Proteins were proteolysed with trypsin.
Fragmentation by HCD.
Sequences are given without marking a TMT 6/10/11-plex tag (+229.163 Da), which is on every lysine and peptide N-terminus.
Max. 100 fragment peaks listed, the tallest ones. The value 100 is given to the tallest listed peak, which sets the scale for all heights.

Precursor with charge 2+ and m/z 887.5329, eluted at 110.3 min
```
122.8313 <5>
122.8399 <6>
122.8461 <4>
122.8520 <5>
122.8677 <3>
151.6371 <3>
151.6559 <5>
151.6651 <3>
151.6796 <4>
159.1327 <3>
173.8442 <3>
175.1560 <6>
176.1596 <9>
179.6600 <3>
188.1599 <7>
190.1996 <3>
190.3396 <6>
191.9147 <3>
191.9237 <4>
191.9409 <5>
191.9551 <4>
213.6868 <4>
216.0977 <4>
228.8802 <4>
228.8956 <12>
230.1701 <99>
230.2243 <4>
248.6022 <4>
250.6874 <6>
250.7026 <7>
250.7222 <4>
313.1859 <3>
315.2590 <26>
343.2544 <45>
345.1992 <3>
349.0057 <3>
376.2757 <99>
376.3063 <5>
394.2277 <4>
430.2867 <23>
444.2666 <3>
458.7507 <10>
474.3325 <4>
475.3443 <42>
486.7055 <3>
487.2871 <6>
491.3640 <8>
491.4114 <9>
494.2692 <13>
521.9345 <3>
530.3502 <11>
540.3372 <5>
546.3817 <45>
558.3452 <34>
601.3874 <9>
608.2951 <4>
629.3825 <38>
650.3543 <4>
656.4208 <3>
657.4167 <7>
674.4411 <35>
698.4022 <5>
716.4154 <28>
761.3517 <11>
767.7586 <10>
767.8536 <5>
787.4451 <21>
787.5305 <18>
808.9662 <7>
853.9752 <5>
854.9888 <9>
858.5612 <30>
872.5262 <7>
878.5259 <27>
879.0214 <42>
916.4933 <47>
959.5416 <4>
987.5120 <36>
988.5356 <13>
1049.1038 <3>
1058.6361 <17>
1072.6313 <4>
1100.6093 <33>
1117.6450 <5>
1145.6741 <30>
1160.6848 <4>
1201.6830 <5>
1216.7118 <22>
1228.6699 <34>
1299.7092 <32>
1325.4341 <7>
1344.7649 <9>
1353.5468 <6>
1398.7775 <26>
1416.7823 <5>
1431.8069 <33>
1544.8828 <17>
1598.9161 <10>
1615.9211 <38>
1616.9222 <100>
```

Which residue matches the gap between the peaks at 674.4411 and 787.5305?
Peak-to-peak difference 113.0894; matches leucine or isoleucine (L/I), residue mass 113.0841.

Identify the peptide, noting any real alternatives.
LSQASAEALQAVK
P(correct): 0.99

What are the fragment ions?
216.0977 internal SQ, 230.1701 tag ion, 313.1859 internal ALQ, 315.2590 a1, 343.2544 b1, 376.2757 y1, 430.2867 b2, 475.3443 y2, 530.3502 a3, 540.3372 b3-H2O, 546.3817 y3, 558.3452 b3, 601.3874 a4, 629.3825 b4, 657.4167 y4-NH3, 674.4411 y4, 698.4022 b5-H2O, 716.4154 b5, 787.4451 b6, 787.5305 y5, 858.5612 y6, 878.5259 precursor-H2O++, 879.0214 precursor-NH3++, 916.4933 b7, 1058.6361 y8, 1100.6093 b9, 1145.6741 y9, 1216.7118 y10, 1228.6699 b10, 1299.7092 b11, 1344.7649 y11, 1398.7775 b12, 1431.8069 y12

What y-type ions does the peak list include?
y1, y2, y3, y4, y5, y6, y8, y9, y10, y11 and y12.

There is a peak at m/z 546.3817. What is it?
The peak at m/z 546.3817 is assigned to y3, which represents the last 3 residues (AVK), charge 1+.

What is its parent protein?
NlpC/P60 domain-containing protein (CYJ91_08745, A0AAP8J192), residues 148 to 160; it is shared, with other genes numbering 4.

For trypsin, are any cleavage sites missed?
Zero.